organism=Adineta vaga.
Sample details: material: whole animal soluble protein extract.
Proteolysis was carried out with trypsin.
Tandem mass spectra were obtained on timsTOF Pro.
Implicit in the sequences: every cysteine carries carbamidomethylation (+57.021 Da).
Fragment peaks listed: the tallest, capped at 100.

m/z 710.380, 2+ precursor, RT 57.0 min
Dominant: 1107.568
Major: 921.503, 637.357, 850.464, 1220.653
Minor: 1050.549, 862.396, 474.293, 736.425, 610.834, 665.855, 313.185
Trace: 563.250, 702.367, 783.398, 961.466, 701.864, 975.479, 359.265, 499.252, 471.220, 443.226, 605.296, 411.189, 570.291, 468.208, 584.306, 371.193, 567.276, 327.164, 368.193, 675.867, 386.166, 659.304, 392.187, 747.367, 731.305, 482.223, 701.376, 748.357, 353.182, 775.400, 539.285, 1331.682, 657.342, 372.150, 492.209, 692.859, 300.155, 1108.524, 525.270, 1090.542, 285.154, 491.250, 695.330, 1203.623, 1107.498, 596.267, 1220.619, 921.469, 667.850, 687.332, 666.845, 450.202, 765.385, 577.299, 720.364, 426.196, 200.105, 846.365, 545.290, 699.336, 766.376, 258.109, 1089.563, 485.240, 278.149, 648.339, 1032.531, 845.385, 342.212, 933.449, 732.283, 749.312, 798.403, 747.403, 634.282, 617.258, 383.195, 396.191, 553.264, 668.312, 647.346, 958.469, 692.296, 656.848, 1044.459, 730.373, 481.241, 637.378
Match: AQIGEANVYDLVK
Conf.: 0.99
Lower-ranked matches: none
Formula: C63H102N16O21
Cleavages seen: 9 of 12
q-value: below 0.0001
Fragment matches: 359.27 (y3 +LVK) | 474.29 (y4 +D) | 637.36 (y5 +Y) | 736.43 (y6 +V) | 850.46 (y7 +N) | 921.50 (y8 +A) | 1050.55 (y9 +E) | 1107.57 (y10 +G) | 1220.65 (y11 +I) | 610.83 (y11(2+)) | 200.11 (b2 +AQ) | 313.19 (b3 +I) | 499.25 (b5 +GE) | 570.29 (b6 +A) | 783.40 (b8 +NV) | 1032.53 (y9-H2O) | 1089.56 (y10-H2O) | 1090.54 (y10-NH3) | 545.29 (y10-H2O(2+)) | 1203.62 (y11-NH3) | 1331.68 (y12-NH3) | 665.86 (y12-H2O(2+)) | 353.18 (b4-NH3) | 481.24 (b5-H2O) | 482.22 (b5-NH3) | 553.26 (b6-NH3) | 765.39 (b8-H2O) | 766.38 (b8-NH3) | 1044.46 (b10-NH3) | 701.38 (p-H2O(2+)) | 701.86 (p-NH3(2+)) | 258.11 (int(GEA)) | 285.15 (int(ANV)) | 300.16 (int(IGE)) | 371.19 (int(IGEA)) | 372.15 (int(GEAN)) | 491.25 (int(VYDL)) | 492.21 (int(NVYD)) | 702.37 (p-NH3(2+)+i)